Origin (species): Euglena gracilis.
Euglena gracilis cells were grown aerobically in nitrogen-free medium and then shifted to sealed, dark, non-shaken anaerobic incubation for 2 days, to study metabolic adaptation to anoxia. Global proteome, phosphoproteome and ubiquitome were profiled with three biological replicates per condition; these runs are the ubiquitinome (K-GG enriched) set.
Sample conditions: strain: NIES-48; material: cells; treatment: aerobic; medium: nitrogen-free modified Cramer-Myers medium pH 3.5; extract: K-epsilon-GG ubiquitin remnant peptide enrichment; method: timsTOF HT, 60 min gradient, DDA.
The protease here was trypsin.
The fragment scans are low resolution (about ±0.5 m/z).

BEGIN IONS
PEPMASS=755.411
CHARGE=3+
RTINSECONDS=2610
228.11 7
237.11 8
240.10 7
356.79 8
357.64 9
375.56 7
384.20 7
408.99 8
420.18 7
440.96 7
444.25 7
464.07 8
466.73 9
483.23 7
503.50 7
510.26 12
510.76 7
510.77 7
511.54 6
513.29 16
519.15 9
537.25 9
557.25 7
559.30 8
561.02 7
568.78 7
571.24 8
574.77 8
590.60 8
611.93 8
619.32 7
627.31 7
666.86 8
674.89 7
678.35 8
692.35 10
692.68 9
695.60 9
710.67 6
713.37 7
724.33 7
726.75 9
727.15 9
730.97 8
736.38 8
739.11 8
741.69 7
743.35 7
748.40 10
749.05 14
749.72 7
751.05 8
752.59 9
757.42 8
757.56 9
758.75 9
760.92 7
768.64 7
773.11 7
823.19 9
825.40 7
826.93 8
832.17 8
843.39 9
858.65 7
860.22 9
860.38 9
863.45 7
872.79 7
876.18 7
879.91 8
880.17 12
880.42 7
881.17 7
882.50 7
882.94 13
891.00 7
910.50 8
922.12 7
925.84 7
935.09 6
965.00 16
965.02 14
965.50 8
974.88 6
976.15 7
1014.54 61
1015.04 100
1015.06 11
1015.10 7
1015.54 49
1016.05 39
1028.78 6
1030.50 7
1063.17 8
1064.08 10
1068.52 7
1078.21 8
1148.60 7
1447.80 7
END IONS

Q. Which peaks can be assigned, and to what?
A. 513.29 -> y4; 882.50 -> y7 +LQQ; 510.26 -> y8 2+ +H; 1148.60 -> y9 +E; 666.86 -> y11 2+ +LA; 965.00 -> y18 2+; 1015.04 -> y19 2+ +V; 1064.08 -> y20 2+ +V; 237.11 -> b2 +HV; 537.25 -> b6; 466.73 -> b10 2+; 692.35 -> b14 2+; 748.40 -> b15 2+ +L; 519.15 -> b6-H2O

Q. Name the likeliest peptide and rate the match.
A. HVVGGSPLANLAEHLQQPLQR (99%)

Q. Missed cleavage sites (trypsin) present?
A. No missed cleavages.

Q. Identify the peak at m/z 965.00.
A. The identity of the m/z 965.00 peak is y18 2+: the last 18 residues (GGSPLANLAEHLQQPLQR), charge 2+.

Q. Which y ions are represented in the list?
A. y4, y7, y8, y9, y11, y18, y19 and y20.

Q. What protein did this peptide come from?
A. Light-harvesting complex I LH38 proteins (P08976), residues 145 to 165 (other genes whose proteins hold it: 1).